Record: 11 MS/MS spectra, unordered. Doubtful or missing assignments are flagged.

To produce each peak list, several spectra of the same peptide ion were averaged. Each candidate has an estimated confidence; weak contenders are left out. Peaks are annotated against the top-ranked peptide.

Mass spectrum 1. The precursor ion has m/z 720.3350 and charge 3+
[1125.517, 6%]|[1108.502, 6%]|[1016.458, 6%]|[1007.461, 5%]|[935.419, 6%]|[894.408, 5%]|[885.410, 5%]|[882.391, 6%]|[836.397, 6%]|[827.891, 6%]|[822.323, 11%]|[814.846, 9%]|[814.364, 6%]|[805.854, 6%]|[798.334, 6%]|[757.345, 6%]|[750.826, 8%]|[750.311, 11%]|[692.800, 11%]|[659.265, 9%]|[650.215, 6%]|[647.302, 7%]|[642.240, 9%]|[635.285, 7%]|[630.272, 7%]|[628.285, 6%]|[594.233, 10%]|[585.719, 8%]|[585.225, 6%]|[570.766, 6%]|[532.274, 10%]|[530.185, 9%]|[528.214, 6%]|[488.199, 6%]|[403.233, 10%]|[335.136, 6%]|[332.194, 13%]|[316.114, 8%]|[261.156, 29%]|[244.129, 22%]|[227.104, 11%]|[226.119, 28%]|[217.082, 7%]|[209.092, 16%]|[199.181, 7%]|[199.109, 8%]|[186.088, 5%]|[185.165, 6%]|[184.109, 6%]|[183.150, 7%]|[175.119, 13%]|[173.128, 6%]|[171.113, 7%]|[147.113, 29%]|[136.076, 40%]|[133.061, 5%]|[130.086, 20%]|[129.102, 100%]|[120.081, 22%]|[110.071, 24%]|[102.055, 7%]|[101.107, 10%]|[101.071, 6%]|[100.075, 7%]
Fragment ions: 129.102 = y1-H2O; 136.076 = imm Y; 261.156 = y2; 147.113 = y1; 226.119 = b2-H2O; 244.129 = b2; 130.086 = y1-NH3; 332.194 = y3; 822.323 = b7; 227.104 = b2-NH3; 101.107 = a1; 403.233 = y4; 532.274 = y5; 642.240 = b6-NH3; 659.265 = b6; 102.055 = imm E; 814.364 = b14^2; 836.397 = y15^2; 1108.502 = y10-NH3; 1125.517 = y10; 1016.458 = b9-H2O; 827.891 = y15-NH3^2; 935.419 = b8; 335.136 = internal GNY; 805.854 = b14-NH3^2; 488.199 = b4; 798.334 = y7; 186.088 = internal AN; 885.410 = y16-NH3^2; 894.408 = y8-NH3
Candidates, best first:
1) KDEDGNYLVDVILDEAANK + a potassium ion in place of a proton (+37.956 Da) (site open) (99%)
Protein: 6-phosphogluconate dehydrogenase, decarboxylating (gnd, P00350)

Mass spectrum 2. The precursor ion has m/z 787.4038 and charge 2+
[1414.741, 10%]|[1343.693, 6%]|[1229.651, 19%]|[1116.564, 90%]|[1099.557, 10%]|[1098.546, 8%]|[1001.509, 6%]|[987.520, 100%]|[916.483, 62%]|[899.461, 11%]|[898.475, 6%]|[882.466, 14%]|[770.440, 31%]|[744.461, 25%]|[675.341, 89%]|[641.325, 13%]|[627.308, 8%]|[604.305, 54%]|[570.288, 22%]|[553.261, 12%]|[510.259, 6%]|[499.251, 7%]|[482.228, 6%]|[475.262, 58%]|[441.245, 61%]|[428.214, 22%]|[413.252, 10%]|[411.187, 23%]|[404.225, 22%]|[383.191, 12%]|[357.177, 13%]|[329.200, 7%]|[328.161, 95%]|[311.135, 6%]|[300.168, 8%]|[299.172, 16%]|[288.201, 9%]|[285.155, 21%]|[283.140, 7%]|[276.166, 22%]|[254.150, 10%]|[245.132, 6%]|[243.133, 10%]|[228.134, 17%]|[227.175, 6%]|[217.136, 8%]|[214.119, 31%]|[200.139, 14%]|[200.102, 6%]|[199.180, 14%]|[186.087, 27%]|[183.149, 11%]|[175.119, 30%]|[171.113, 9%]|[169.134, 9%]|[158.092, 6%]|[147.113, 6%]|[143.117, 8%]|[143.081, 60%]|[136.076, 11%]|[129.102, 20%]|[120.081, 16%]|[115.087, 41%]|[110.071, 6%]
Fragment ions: 987.520 = y9; 1116.564 = y10; 675.341 = y6; 916.483 = y8; 475.262 = y4; 604.305 = y5; 175.119 = y1; 186.087 = internal AN; 404.225 = y3; 276.166 = y2; 428.214 = internal ANLE; 1229.651 = y11; 228.134 = internal NL; 299.172 = internal ANL; 200.139 = internal NL-CO; 357.177 = internal NLE; 899.461 = b8; 243.133 = internal LE; 1099.557 = y10-H2O iso1; 1098.546 = y10-H2O; 200.102 = internal AQ; 158.092 = y1-NH3; 898.475 = y8-H2O; 1343.693 = y12
Candidates, best first:
1) (mmts)-IANLEAQLAEAQTR (99%)
Chemical formula: C65H112N20O23S
Residues the ladder does not order: I1-A2, Q7-L8

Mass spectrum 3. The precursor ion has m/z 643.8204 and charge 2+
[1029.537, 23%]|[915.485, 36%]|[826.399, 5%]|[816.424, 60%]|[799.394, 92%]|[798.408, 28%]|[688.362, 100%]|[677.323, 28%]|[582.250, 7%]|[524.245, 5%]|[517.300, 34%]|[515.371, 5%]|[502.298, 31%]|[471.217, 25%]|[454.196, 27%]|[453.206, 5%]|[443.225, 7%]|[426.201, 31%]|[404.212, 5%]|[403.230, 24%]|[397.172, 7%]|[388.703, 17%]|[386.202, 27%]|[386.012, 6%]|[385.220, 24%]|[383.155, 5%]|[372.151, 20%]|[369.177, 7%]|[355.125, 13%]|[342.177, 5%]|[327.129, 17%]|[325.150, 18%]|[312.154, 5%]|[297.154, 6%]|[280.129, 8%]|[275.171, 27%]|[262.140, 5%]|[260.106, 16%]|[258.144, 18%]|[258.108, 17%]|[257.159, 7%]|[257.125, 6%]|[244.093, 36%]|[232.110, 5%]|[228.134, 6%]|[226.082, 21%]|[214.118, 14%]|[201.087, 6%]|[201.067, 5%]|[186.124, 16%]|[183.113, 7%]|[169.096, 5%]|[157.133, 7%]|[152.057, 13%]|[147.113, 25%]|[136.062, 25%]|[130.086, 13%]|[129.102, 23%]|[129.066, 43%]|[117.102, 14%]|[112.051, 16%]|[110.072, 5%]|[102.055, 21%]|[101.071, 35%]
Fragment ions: 688.362 = y6; 799.394 = y7-NH3; 816.424 = y7; 129.066 = b2; 915.485 = y8; 244.093 = internal EN; 101.071 = a2; 502.298 = y4; 798.408 = y7-H2O; 386.202 = y3-NH3; 454.196 = b5-NH3; 275.171 = y2; 147.113 = y1; 471.217 = b5; 385.220 = y3-H2O; 403.230 = y3; 1029.537 = y9; 129.102 = y1-H2O; 226.082 = internal EN-H2O; 102.055 = imm E; 372.151 = b4; 258.144 = y2-NH3; 258.108 = b3; 186.124 = internal NV-CO; 214.118 = internal NV; 130.086 = y1-NH3; 355.125 = b4-NH3; 582.250 = b6-NH3; 257.159 = y2-H2O; 443.225 = a5; 228.134 = internal VQ; 201.087 = internal AE; 257.125 = internal QQ; 342.177 = internal NVQ; 453.206 = b5-H2O
Candidates, best first:
1) GAENVQGEVQQK (99%)
Chemical formula: C52H87N17O21
Protein: Fructose-1,6-bisphosphatase class 1 (fbp, P0A993)
Residues the ladder does not order: G1-A2, G7-E8

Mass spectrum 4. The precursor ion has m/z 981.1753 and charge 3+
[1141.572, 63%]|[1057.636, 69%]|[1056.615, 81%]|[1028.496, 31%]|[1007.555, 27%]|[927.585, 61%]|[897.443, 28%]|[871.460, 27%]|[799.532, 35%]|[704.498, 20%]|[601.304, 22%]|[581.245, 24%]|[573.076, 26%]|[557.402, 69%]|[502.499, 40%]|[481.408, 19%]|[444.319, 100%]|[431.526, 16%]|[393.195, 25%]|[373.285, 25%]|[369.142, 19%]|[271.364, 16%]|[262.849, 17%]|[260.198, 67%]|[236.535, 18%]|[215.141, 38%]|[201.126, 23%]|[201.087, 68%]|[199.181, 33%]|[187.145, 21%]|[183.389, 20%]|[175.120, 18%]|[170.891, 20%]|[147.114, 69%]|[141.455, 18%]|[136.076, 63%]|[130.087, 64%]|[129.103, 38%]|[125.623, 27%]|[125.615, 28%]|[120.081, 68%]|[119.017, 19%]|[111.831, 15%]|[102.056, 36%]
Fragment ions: 444.319 = y4; 1056.615 = y9; 557.402 = y5; 147.114 = y1; 1057.636 = y9 iso1; 120.081 = imm F; 201.087 = b2; 260.198 = y2; 130.087 = y1-NH3; 927.585 = y8; 129.103 = y1-H2O; 102.056 = a1; 799.532 = y7; 897.443 = b8; 373.285 = y3; 187.145 = y3^2
Candidates, best first:
1) EAIFEGHIM(ox)LLEDEELEQEIIALIK (90%)
Chemical formula: C132H213N29O44S
Protein: Phosphoenolpyruvate-protein phosphotransferase (ptsI, P08839)
Residues the ladder does not order: E1-A2, I3-I8, M9-L16, E19-I20

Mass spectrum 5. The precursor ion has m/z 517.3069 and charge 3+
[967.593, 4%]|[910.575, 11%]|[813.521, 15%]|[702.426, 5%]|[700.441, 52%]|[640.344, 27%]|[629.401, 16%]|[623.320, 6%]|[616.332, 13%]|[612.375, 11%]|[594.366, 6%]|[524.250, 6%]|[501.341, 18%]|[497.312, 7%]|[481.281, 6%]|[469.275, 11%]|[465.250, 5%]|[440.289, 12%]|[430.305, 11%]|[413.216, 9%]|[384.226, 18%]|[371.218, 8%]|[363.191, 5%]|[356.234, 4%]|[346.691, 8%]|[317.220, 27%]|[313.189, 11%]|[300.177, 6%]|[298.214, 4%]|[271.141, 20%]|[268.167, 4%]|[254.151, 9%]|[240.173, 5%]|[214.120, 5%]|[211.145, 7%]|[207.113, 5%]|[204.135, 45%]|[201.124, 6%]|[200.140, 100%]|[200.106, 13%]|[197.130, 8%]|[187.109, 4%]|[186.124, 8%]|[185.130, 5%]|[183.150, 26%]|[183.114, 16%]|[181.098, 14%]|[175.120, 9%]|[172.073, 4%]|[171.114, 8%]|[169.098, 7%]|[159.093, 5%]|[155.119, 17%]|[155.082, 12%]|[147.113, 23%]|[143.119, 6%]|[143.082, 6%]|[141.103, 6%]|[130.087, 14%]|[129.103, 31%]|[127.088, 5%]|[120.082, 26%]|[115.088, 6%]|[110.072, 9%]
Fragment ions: 200.140 = a2; 700.441 = y7; 204.135 = y2; 129.103 = y1-H2O; 317.220 = y3; 640.344 = b7; 183.150 = internal PI-CO; 147.113 = y1; 271.141 = internal VNG; 501.341 = y5; 384.226 = internal IAQA; 629.401 = y6; 813.521 = y8; 130.087 = y1-NH3; 200.106 = internal AQ; 155.082 = internal GP; 910.575 = y9; 313.189 = internal IAQ; 430.305 = y4; 612.375 = y6-NH3; 469.275 = b5; 186.124 = y2-H2O; 171.114 = internal VA; 211.145 = internal PI; 623.320 = b7-NH3; 143.119 = internal VA-CO; 115.088 = internal AA-CO; 594.366 = internal PIAQAL; 481.281 = internal PIAQA; 143.082 = internal AA; 214.120 = internal VN; 127.088 = internal GP-CO; 185.130 = internal IA; 172.073 = internal NG; 268.167 = internal GPI; 967.593 = y10; 298.214 = internal ALI; 187.109 = y2-NH3
Candidates, best first:
1) (cam)-AVAAVNGPIAQALIGK (99%)
Chemical formula: C69H120N20O20
Protein: Enolase (eno, P0A6P9)
Residues the ladder does not order: A1-V5

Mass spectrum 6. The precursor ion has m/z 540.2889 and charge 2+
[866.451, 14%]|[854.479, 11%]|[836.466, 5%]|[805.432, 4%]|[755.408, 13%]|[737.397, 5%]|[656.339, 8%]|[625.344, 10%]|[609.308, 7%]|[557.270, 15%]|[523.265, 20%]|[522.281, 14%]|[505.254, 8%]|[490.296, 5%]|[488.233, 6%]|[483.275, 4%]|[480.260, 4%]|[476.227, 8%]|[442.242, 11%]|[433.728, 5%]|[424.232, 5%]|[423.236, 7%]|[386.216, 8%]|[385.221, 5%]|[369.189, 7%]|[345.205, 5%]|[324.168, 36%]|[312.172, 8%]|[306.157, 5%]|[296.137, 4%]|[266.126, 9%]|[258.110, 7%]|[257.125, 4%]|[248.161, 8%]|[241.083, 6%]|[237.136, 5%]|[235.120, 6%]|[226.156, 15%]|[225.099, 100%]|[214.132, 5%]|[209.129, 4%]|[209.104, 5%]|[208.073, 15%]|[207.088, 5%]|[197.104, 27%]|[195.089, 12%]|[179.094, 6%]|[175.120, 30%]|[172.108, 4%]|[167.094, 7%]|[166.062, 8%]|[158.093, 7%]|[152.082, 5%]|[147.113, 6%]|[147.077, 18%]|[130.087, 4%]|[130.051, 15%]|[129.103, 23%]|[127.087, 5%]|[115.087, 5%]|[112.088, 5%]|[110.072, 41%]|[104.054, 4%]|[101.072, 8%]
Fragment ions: 175.120 = y1; 197.104 = b2-NH3; 866.451 = y10; 625.344 = y7; 158.093 = y1-NH3; 609.308 = b7; 214.132 = b2; 112.088 = imm R-NH3; 433.728 = y10^2
Candidates, best first:
1) GRPG(ox)APGPAGAR (90%)
Chemical formula: C44H74N18O14
Residues the ladder does not order: G1-R2, P3-A5, P6-G7, P8-A11

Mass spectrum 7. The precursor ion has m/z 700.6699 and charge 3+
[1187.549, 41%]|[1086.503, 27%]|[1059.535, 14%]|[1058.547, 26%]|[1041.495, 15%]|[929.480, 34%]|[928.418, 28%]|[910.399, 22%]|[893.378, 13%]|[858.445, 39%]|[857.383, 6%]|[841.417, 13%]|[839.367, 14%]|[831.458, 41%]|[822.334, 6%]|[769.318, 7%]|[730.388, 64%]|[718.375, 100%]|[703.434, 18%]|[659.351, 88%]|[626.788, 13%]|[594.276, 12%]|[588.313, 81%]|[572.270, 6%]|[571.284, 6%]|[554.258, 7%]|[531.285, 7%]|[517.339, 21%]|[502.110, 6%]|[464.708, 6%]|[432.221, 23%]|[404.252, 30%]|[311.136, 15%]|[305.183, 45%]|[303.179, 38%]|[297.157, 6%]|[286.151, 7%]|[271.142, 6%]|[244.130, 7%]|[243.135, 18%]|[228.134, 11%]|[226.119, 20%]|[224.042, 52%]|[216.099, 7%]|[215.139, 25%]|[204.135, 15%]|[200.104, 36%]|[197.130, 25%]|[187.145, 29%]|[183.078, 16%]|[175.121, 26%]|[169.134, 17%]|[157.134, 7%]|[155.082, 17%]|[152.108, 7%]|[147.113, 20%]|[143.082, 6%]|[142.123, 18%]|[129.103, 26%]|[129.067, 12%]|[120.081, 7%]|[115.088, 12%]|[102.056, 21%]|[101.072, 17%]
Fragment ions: 659.351 = y6; 588.313 = y5; 730.388 = y7; 858.445 = y8; 303.179 = y2; 200.104 = internal AAG; 929.480 = y9; 175.121 = y1; 432.221 = y3; 102.056 = imm E; 226.119 = b3-H2O; 101.072 = imm Q; 1041.495 = y10-NH3; 841.417 = y8-NH3; 115.088 = a2; 228.134 = internal AGV; 244.130 = b3; 769.318 = b9-H2O; 531.285 = y4; 286.151 = y2-NH3; 271.142 = internal AQA; 297.157 = b4-H2O; 143.082 = b2; 571.284 = y5-NH3
Candidates, best first:
1) AATAGN(deam)GNEAAIEAQAAGVEQR (60%)
2) AATAGNGNEAAIEAQ(deam)AAGVEQR (20%)
3) AATAGNGN(deam)EAAIEAQAAGVEQR (15%)
The doubt is over which residue is modified.
Protein: Fumarate reductase flavoprotein subunit (frdA, P00363)

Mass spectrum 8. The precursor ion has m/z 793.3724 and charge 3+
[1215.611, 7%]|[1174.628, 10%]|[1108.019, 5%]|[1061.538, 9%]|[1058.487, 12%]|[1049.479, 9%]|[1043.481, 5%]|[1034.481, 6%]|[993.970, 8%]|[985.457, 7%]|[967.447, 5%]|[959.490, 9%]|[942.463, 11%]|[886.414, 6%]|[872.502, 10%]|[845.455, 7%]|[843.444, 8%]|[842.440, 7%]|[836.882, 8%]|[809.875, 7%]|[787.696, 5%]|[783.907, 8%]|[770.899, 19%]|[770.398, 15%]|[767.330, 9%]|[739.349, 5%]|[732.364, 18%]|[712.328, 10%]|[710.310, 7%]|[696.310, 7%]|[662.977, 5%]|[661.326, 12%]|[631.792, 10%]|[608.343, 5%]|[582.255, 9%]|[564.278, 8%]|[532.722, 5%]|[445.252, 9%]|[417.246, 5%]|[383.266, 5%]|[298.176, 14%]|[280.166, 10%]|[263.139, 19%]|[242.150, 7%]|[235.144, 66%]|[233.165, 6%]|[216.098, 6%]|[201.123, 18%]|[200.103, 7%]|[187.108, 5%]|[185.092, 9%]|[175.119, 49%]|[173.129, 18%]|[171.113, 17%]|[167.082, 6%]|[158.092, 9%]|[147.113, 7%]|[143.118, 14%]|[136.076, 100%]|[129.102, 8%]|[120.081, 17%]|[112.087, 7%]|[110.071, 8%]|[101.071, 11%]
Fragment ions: 136.076 = imm Y; 235.144 = a2; 175.119 = y1; 263.139 = b2; 732.364 = y7; 661.326 = y6; 1058.487 = y19^2; 101.071 = imm Q; 942.463 = y9-NH3; 445.252 = y4; 959.490 = y9; 158.092 = y1-NH3; 1049.479 = y19-H2O^2; 836.882 = y15^2; 993.970 = y18^2; 200.103 = internal QA; 985.457 = y18-NH3^2; 112.087 = imm R-NH3; 845.455 = y8; 216.098 = internal SQ; 886.414 = y16^2; 662.977 = y18^3; 787.696 = precursor-NH3^3; 1108.019 = y20^2
Candidates, best first:
1) YVESQVYQGVVENLASEQAAR and a potassium ion in place of a proton (+37.956 Da), position not fixed by the fragments (99%)
Protein: ATP synthase gamma chain (atpG, P0ABA6)

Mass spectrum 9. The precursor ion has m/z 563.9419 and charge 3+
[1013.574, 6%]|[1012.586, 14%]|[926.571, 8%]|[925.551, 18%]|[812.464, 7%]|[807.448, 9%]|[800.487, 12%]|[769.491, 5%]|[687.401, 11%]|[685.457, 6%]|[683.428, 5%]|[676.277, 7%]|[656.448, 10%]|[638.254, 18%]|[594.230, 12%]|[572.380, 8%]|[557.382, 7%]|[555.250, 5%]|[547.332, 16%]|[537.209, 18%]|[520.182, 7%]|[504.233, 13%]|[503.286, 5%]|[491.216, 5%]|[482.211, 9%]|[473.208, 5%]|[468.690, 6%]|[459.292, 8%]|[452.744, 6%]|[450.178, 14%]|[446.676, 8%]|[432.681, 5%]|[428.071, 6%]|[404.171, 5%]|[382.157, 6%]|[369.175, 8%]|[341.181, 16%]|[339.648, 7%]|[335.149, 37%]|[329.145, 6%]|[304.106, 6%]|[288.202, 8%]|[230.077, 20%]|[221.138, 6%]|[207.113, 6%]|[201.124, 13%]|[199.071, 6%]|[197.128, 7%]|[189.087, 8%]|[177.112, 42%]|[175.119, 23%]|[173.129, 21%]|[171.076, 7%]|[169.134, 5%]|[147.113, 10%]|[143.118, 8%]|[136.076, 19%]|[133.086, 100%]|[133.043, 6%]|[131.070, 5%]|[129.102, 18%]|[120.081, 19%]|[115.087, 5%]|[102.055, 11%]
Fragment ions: 129.102 = y1-H2O; 147.113 = y1; 572.380 = y5; 459.292 = y4; 133.043 = imm C(cam); 685.457 = y6; 115.087 = a2
Candidates, best first:
1) AADSGDADAC(cam)ALLAQIK (90%)
Chemical formula: C69H116N20O27S
Protein: Sel1-repeat-containing protein YjcO (yjcO, P0AF56)
Residues the ladder does not order: A1-A11, A14-I16

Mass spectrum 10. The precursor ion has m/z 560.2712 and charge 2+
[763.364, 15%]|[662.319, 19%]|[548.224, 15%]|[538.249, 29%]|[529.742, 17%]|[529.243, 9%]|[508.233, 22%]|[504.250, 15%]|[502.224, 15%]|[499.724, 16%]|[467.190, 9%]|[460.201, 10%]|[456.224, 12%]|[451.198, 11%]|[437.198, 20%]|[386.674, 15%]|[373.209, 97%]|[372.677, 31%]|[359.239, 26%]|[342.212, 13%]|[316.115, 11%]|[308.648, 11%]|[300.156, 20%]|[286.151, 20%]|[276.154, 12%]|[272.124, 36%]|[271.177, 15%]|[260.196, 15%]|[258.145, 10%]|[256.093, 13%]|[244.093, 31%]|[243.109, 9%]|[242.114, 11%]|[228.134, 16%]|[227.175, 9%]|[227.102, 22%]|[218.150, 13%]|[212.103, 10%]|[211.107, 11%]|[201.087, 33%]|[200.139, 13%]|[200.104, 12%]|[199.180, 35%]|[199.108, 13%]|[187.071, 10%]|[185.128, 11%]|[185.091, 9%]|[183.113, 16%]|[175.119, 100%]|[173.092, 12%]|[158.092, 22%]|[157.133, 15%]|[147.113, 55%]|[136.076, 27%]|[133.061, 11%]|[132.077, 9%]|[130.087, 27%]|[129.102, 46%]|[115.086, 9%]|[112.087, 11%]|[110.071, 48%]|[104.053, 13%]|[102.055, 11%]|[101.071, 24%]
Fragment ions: 373.209 = y3; 147.113 = y1; 129.102 = y1-H2O; 130.087 = y1-NH3; 662.319 = y6; 228.134 = b2; 763.364 = y7; 504.250 = y4; 200.139 = a2; 104.053 = imm M; 276.154 = y2; 211.107 = b2-NH3; 102.055 = imm E; 258.145 = y2-H2O
Candidates, best first:
1) INQ(deam)TSAMPEK (90%)
2) IN(deam)QTSAMPEK (5%)
The doubt is over which residue is modified.
Chemical formula: C46H78N12O18S
Protein: tRNA-dihydrouridine(20/20a) synthase (dusA, P32695)
Residues the ladder does not order: I1-N2, S5-A6

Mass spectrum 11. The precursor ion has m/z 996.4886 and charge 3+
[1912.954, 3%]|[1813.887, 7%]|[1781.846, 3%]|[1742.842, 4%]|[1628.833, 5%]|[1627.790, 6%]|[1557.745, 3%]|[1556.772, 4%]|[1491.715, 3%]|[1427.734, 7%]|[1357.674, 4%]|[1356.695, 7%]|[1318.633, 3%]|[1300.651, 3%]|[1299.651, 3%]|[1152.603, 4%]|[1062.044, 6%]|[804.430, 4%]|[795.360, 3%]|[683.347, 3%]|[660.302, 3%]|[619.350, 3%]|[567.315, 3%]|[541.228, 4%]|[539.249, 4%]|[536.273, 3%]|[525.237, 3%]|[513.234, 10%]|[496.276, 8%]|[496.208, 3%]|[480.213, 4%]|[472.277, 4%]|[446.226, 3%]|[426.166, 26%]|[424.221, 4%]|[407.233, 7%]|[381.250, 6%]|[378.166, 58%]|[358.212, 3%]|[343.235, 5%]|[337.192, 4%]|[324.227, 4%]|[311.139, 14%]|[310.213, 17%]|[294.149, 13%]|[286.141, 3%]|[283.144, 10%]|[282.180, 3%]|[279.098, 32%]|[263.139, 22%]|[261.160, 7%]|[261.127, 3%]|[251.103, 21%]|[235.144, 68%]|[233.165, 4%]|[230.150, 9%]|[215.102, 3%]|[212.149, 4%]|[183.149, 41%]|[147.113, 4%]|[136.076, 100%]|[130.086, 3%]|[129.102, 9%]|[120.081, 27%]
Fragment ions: 136.076 = imm Y; 235.144 = a2; 378.166 = b3; 279.098 = internal DY; 120.081 = imm F; 426.166 = internal DYF; 263.139 = b2; 251.103 = internal DY-CO; 310.213 = internal PIV; 311.139 = internal YF; 294.149 = y2; 513.234 = a4; 283.144 = internal YF-CO; 230.150 = y2-CH4SO; 129.102 = y1-H2O; 496.276 = internal PIVAD; 261.160 = internal FL; 1813.887 = y18-CH4SO; 407.233 = y3; 381.250 = internal PIVA; 1627.790 = y16-CH4SO; 343.235 = y3-CH4SO; 1556.772 = y15-CH4SO; 472.277 = y4-CH4SO; 233.165 = internal FL-CO; 1742.842 = y17-CH4SO; 424.221 = internal YFL; 147.113 = y1; 804.430 = y7-CH4SO; 539.249 = internal DYFL; 541.228 = b4; 324.227 = internal LPI; 525.237 = internal VDYF; 567.315 = internal PIVADA; 536.273 = y4; 358.212 = internal FLP; 1912.954 = y19-CH4SO; 286.141 = internal VAD; 215.102 = internal VD; 130.086 = y1-NH3; 683.347 = y5; 261.127 = internal LM(ox); 619.350 = y5-CH4SO
Candidates, best first:
1) YVDYFLPIVADAEAGFGGVLNAFELM(ox)K, carrying a sodium ion in place of a proton (+21.982 Da) at an undetermined site (90%)
Protein: Isocitrate lyase (aceA, P0A9G6)

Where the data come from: Source species: Escherichia coli. Fragmentation used: HCD.